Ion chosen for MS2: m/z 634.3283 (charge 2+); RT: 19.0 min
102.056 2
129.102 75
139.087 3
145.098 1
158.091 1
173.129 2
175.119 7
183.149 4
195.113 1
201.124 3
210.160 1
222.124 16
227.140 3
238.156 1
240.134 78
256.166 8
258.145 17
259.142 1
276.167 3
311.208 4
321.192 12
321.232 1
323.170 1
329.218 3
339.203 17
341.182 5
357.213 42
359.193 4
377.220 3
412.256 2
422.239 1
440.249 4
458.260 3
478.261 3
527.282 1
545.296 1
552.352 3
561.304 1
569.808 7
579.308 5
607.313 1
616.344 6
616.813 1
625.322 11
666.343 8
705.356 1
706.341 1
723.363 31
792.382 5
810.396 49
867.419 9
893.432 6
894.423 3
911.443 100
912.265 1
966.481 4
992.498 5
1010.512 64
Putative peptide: EKVTSGSTTTTR 99%
Modified residues: none
Calculated mass: 1266.6416 Da
Precursor error: +0.4 ppm
Intensity explained: 74%
Cleavages seen: 10 of 11
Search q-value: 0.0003
Taxon: Homo sapiens
Neutral mass: 1266.642 Da
Residues the ladder does not order: none
What each peak is: 102.06 = a1, 158.09 = y1-NH3, 173.13 = int(VT-CO), 175.12 = y1, 201.12 = int(VT), 240.13 = b2-H2O, 258.15 = b2, 259.14 = y2-NH3, 276.17 = y2, 329.22 = a3, 339.20 = b3-H2O, 357.21 = b3, 440.25 = b4-H2O, 458.26 = b4, 478.26 = y4, 527.28 = b5-H2O, 545.30 = b5, 561.30 = y5-H2O, 569.81 = y11++, 579.31 = y5, 625.32 = precursor-H2O++, 666.34 = y6, 705.36 = y7-H2O, 706.34 = y7-NH3, 723.36 = y7, 792.38 = y8-H2O, 810.40 = y8, 893.43 = y9-H2O, 894.42 = y9-NH3, 911.44 = y9, 992.50 = b10, 1010.51 = y10

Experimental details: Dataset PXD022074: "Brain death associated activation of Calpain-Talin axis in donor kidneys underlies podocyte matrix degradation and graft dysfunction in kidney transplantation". Origin (species): Homo sapiens. Sample conditions: run type: fraction series; material: kidney cortex biopsy, pooled; fraction: gel slice 11. Cleavage enzyme: trypsin. Acquired on Q Exactive HF.